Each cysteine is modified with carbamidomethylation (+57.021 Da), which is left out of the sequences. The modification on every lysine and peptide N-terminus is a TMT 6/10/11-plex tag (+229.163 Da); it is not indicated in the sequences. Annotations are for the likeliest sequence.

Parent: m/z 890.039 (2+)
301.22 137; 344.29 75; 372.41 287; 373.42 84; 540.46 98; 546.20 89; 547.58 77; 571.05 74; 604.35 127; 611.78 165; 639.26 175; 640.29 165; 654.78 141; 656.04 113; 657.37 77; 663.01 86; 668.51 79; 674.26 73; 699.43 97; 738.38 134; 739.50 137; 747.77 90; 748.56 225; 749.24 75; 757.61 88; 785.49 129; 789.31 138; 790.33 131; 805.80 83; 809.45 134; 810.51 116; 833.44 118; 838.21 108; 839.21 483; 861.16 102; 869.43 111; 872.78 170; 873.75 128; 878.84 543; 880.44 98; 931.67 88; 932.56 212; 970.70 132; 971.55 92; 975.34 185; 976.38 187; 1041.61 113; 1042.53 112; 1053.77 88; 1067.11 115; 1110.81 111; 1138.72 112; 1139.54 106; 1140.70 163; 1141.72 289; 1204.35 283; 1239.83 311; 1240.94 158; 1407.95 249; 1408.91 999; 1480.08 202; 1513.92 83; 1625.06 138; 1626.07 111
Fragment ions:
- b1, 301.22
- a2, 344.29
- b2, 372.41
- b4, 540.46
- y11²⁺, 571.05
- b5, 639.26
- y13²⁺, 656.04
- y6, 699.43
- b6, 738.38
- b7, 809.45
- b8, 880.44
- y9, 970.70
- y9+i, 971.55
- y10, 1041.61
- y11, 1140.70
- y12, 1239.83
- y12+i, 1240.94
- y14, 1407.95
Candidates, best first:
1. AAPAVVAAAEQVVVVR [99%]
PTMs: only the fixed ones; Chemical formula: C77[13C]4H140N21[15N]O22; Cleavages seen: 9 of 15; Protein: Narbonolide/10-deoxymethynolide synthase PikA1 (PAPYR_8948, A0ABQ8U9J5); Location: 6118-6133; Protein's organism: Paratrimastix pyriformis; Measured neutral mass: 1778.063 Da; Specificity: one end was not made by the enzyme

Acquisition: Material from Paratrimastix pyriformis was analysed. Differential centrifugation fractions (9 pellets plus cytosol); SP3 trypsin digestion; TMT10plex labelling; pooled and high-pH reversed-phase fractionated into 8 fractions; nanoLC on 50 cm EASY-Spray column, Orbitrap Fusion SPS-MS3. Experimental condition: material: cells; tmt channels: differential centrifugation subcellular fractions (LOPIT). Protein digestion was performed with trypsin. MS/MS on Orbitrap Fusion, fragmentation by CID. Fragment tolerance: 0.5 m/z.